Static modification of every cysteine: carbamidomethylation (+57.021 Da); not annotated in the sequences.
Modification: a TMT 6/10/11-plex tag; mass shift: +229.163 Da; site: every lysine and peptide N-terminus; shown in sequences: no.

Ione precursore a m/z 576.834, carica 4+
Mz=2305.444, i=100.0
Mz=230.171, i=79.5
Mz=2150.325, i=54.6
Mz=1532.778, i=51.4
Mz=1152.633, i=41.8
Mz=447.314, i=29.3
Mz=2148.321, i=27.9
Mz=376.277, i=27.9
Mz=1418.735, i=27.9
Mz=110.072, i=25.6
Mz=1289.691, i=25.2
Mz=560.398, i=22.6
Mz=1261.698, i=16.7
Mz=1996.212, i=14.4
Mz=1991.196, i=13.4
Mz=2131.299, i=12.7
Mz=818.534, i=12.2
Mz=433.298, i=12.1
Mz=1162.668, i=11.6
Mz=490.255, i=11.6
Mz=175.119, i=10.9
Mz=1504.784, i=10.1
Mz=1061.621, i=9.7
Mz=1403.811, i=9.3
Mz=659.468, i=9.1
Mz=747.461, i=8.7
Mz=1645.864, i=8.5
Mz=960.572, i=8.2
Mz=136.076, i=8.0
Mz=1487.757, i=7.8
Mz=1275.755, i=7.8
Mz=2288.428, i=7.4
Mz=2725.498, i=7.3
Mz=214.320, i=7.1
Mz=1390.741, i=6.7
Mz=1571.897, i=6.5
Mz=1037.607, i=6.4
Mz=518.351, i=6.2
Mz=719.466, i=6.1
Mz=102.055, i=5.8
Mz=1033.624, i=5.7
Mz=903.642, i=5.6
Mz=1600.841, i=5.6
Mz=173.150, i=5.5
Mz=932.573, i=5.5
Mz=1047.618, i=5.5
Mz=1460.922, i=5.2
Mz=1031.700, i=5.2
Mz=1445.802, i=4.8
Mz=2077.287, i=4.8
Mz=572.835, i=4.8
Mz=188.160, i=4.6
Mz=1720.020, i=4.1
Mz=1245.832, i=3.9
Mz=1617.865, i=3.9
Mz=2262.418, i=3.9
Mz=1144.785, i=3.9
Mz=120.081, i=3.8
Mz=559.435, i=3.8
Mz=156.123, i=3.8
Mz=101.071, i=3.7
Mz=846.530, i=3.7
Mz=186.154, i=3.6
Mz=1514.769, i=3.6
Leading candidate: GETYKDHENIVIAK - 0.99
Mods: only the fixed ones | Molecular formula: C95[13C]12H173N22[15N]3O30 | Intensity explained: 46% | Bond coverage: 9 of 13 | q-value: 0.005 | Species: Homo sapiens | Measured neutral mass: 2303.307 Da | Termini: one end was not made by the enzyme | Order taken from the database: G1-K5
Ions assigned: 376.277 = y1, 447.314 = y2, 560.398 = y3, 659.468 = y4, 1037.607 = b5, 1152.633 = b6, 1289.691 = b7, 1418.735 = b8, 1532.778 = b9, 1645.864 = b10, 1514.769 = b9-H2O, 1261.698 = a7, 1390.741 = a8, 1504.784 = a9, 1617.865 = a10, 102.055 = immonium E, 110.072 = immonium H, 136.076 = immonium Y, 230.171 = intact tag

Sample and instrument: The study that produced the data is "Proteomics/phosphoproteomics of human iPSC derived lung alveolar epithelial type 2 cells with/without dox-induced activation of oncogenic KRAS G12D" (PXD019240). Taxon: Homo sapiens. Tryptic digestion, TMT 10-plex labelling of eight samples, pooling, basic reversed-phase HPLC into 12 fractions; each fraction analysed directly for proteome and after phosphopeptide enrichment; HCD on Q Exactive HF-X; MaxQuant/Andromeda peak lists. Sample details: strain: iPSC line with NKX2-1 GFP and SFTPC tdTomato reporters; material: iPSC-derived alveolar epithelial type 2 cells; genotype: doxycycline-inducible KRAS G12D in AAVS1; extract: whole proteome; tmt mix: doxycycline vs vehicle. Protease for the digest: trypsin. Instrument of acquisition: Q Exactive HF-X. Fragments with a clear isotope pattern were recalculated as singly charged ions.